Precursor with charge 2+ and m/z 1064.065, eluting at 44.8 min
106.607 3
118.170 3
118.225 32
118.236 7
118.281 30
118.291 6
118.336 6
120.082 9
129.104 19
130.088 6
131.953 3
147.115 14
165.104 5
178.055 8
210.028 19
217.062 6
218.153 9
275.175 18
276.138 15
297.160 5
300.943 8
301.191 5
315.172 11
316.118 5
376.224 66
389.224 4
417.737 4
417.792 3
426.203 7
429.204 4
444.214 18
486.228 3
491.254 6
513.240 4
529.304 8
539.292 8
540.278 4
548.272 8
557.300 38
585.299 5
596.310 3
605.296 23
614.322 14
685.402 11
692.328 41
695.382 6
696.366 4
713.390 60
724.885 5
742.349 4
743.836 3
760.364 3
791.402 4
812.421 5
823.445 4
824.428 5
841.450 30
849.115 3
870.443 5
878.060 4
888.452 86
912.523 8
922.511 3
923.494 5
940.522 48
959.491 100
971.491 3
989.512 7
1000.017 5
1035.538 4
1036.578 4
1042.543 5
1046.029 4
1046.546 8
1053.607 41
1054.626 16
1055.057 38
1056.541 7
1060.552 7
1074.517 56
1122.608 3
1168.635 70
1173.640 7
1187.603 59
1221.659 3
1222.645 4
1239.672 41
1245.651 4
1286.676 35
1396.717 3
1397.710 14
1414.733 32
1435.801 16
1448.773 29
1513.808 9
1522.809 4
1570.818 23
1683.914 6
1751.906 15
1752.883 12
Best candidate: KGEELGVQVIDAPVSGGDTGAK, confident
PTMs: none; Elemental formula: C90H151N25O34; Theoretical neutral mass: 2126.0855 Da; Bonds covered: 20 of 21
Peak labels: 147.115 is y1, 218.153 is y2, 275.175 is y3, 376.224 is y4, 491.254 is y5, 548.272 is y6, 605.296 is y7, 692.328 is y8, 791.402 is y9, 888.452 is y10, 959.491 is y11, 1074.517 is y12, 1187.603 is y13, 1286.676 is y14, 1414.733 is y15, 1513.808 is y16, 1570.818 is y17, 1683.914 is y18, 1000.017 is y21^2+, 315.172 is b3, 444.214 is b4, 557.300 is b5, 614.322 is b6, 713.390 is b7, 841.450 is b8, 940.522 is b9, 1053.607 is b10, 1168.635 is b11, 1239.672 is b12, 1435.801 is b14, 1751.906 is b18, 129.104 is y1-H2O, 130.088 is y1-NH3, 870.443 is y10-H2O, 585.299 is y13-H2O^2+, 1396.717 is y15-H2O, 1397.710 is y15-NH3, 297.160 is b3-H2O, 426.203 is b4-H2O, 539.292 is b5-H2O, 540.278 is b5-NH3, 596.310 is b6-H2O, 695.382 is b7-H2O, 696.366 is b7-NH3, 823.445 is b8-H2O, 824.428 is b8-NH3, 922.511 is b9-H2O, 923.494 is b9-NH3, 1036.578 is b10-NH3, 1221.659 is b12-H2O, 1222.645 is b12-NH3, 529.304 is a5, 912.523 is a9, 1055.057 is precursor-H2O^2+, 316.118 is GEE internal, 429.204 is GEEL internal, 513.240 is PVSGGD internal

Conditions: Protein cleavage by trypsin. MS instrument: Q Exactive HF-X | fragmentation: HCD.